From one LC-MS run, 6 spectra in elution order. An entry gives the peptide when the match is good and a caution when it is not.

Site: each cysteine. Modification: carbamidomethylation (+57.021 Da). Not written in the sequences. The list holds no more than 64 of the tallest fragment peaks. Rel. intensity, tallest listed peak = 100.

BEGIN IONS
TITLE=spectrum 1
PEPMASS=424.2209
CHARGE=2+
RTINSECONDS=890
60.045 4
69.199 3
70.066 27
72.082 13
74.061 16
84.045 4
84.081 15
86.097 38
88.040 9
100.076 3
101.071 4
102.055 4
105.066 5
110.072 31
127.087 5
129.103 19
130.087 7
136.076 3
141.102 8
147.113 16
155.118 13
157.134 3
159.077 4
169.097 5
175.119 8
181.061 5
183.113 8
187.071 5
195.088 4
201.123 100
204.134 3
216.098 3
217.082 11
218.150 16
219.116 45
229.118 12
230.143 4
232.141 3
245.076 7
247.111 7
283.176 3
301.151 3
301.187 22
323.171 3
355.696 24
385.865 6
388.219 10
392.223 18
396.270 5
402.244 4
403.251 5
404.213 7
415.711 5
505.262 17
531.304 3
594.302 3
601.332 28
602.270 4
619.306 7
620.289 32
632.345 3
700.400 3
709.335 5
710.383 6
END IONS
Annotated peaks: y1 +K at 147.11, y2 +G at 204.13, y3 +P at 301.19, y4 +S at 388.22, y7 +GGV at 601.33, y8 +V at 700.40, b2 +M(ox)V at 247.11, y1-H2O at 129.10, y1-NH3 at 130.09, y3-H2O at 283.18, b2-CH4SO at 183.11, a2 at 219.12, prec-CH4SO^2 at 392.22, prec-NH3^2 at 415.71, internal GGVS at 301.15, Imm-S at 60.05, Imm-P at 70.07, Imm-V at 72.08, Imm-K-NH3 at 84.08
Best candidate: M(ox)VGGVSPGK
ID confidence: very high
Error: +0.4 ppm

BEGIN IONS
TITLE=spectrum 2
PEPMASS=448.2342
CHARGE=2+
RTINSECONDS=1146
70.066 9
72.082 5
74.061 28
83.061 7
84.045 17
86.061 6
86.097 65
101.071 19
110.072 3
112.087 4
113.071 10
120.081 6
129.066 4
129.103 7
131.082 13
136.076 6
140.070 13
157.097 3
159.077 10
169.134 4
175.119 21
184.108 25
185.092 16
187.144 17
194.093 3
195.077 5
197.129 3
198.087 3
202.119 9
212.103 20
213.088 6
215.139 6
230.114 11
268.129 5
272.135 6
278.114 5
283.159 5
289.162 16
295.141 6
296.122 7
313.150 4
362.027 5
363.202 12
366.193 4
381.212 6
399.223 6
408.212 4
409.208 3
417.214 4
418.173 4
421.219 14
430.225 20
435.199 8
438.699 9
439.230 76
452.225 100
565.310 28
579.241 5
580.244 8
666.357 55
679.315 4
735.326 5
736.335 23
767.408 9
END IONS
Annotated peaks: y1 +R at 175.12, y2 +N at 289.16, y3 +Y at 452.23, y4 +I at 565.31, y4^2 at 283.16, y5 +T at 666.36, y6 +T at 767.41, b2 +QT at 230.11, y2-NH3 at 272.14, y3-NH3 at 435.20, b2-H2O at 212.10, b2-NH3 at 213.09, b3-H2O at 313.15, a1 at 101.07, a2 at 202.12, prec-H2O^2 at 439.23, internal TI-CO at 187.14, internal TI-H2O at 197.13, internal TI at 215.14, internal YN at 278.11, Imm-T at 74.06, Imm-Q-NH3 at 84.05, Imm-L/I at 86.10, Imm-R-NH3 at 112.09, Imm-Y at 136.08
Best candidate: QTTIYNR
ID confidence: low
Not ruled out: QTTLYNR (very low)
Leucine and isoleucine cannot be told apart here.

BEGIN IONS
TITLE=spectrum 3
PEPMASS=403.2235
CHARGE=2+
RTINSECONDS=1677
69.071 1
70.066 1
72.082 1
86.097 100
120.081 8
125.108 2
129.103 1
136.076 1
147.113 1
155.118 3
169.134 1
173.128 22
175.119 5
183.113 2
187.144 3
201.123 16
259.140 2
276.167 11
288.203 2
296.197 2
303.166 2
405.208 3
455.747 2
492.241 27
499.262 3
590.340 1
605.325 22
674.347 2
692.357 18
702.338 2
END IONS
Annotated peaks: y1 +R at 175.12, y2 +T at 276.17, y3 +E at 405.21, y4 +S at 492.24, y5 +I at 605.33, y5^2 at 303.17, y6 +S at 692.36, b2 +LS at 201.12, y2-NH3 at 259.14, y6-H2O at 674.35, b2-H2O at 183.11, b3-H2O at 296.20, a2 at 173.13, Imm-L/I at 86.10
Best candidate: LSISETR
ID confidence: very high
Error: -2.1 ppm

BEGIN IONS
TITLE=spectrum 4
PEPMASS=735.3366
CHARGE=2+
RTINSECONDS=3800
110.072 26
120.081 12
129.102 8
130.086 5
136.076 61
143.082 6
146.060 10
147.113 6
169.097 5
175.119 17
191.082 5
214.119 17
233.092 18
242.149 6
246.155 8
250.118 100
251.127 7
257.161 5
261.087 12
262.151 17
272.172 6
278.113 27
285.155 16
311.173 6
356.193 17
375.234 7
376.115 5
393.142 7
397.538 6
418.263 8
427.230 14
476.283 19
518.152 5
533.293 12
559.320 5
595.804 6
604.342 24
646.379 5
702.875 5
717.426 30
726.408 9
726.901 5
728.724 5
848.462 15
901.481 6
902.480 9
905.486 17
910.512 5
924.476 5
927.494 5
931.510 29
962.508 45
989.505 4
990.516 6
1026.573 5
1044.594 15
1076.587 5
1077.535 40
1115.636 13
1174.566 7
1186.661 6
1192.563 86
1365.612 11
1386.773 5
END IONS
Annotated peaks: y1 +R at 175.12, y2 +S at 262.15, y3 +L at 375.23, y4 +T at 476.28, y5 +Q at 604.34, y6 +L at 717.43, y7 +M at 848.46, y8 +G at 905.49, y9 +G at 962.51, y10 +D at 1077.54, y11 +D at 1192.56, b2 +NY at 278.11, b3 +D at 393.14, b2-NH3 at 261.09, b3-NH3 at 376.12, a2 at 250.12, internal LQ at 242.15, Imm-Y at 136.08
Best candidate: NYDDGGMLQTLSR
ID confidence: very high
Error: -2.0 ppm

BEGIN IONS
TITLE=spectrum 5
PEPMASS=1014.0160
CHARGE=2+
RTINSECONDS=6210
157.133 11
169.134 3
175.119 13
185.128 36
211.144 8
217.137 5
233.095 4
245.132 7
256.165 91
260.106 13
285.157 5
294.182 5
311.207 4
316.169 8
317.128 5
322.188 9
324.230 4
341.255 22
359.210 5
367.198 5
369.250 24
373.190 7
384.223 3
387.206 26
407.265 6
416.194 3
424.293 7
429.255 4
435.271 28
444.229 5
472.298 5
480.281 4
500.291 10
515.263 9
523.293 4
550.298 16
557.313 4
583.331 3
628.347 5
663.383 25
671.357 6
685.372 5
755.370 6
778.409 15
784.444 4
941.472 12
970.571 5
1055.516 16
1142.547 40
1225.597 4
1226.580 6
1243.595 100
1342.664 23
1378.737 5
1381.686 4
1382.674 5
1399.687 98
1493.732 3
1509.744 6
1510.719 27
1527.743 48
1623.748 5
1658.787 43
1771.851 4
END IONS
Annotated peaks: y1 +R at 175.12, y2 +F at 322.19, y3 +L at 435.27, y4 +D at 550.30, y5 +I at 663.38, y6 +D at 778.41, y7 +Y at 941.47, y8 +N at 1055.52, y9 +S at 1142.55, y10 +T at 1243.60, y11 +V at 1342.66, y12 +G at 1399.69, y13 +Q at 1527.74, y14 +M at 1658.79, b2 +IA at 185.13, b3 +A at 256.17, b4 +L at 369.25, b5 +M at 500.29, b6 +Q at 628.35, b7 +G at 685.37, b8 +V at 784.44, y12-H2O at 1381.69, y13-H2O at 1509.74, y13-NH3 at 1510.72, y13-H2O^2 at 755.37, a2 at 157.13, a4 at 341.26, a5 at 472.30, internal LM-CO at 217.14, internal LM at 245.13, internal MQ at 260.11, internal QGV at 285.16, internal ALM at 316.17, internal MQG at 317.13, internal LMQ at 373.19, internal AALM at 387.21, internal MQGV at 416.19, internal ALMQ at 444.23
Best candidate: IAALMQGVTSNYDIDLFR
ID confidence: very high
Error: -0.9 ppm

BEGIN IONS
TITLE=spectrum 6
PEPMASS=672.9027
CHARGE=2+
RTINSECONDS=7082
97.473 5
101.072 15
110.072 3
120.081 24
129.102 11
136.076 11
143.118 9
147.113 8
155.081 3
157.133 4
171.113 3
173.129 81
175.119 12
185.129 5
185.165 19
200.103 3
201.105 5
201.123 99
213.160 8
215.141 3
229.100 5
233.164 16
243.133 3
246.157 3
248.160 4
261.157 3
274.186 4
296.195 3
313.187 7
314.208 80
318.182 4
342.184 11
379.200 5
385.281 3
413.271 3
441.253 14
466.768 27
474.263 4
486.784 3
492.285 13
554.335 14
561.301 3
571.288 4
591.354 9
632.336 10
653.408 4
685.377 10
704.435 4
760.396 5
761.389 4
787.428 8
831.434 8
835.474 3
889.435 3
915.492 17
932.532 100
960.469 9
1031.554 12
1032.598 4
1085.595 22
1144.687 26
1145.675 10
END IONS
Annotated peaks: y1 +K at 147.11, y2 +T at 248.16, y3 +M at 379.20, y4 +L at 492.29, y5 +V at 591.35, y6 +L at 704.44, y7 +M at 835.47, y8 +P at 932.53, y8^2 at 466.77, y10 +LV at 1144.69, b2 +TV at 201.12, b3 +L at 314.21, b4 +V at 413.27, y1-H2O at 129.10, b3-H2O at 296.20, a2 at 173.13, a4 at 385.28, internal VL-CO at 185.17, internal PM-CO at 201.11, internal VL at 213.16, internal PM at 229.10, internal PML at 342.18, internal LVPM at 441.25, internal PMLVL at 554.34, internal PMLVLM at 685.38
Best candidate: TVLVPMLVLMTK
ID confidence: very high
Error: -0.9 ppm
Likely co-fragmented peptide: FIGLGADVVVEAR (2+, m/z 673.38): y1 at 175.12, y2 at 246.16, b3 at 318.18, y7 at 787.43, y9 at 915.49, y11 at 1085.60

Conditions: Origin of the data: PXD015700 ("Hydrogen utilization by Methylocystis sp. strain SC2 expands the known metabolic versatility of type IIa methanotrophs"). The sample comes from Methylocystis hydrogenophila. Recorded for this sample: strain: SC2; material: cells. The digest was prepared with trypsin. MS instrument: Q Exactive.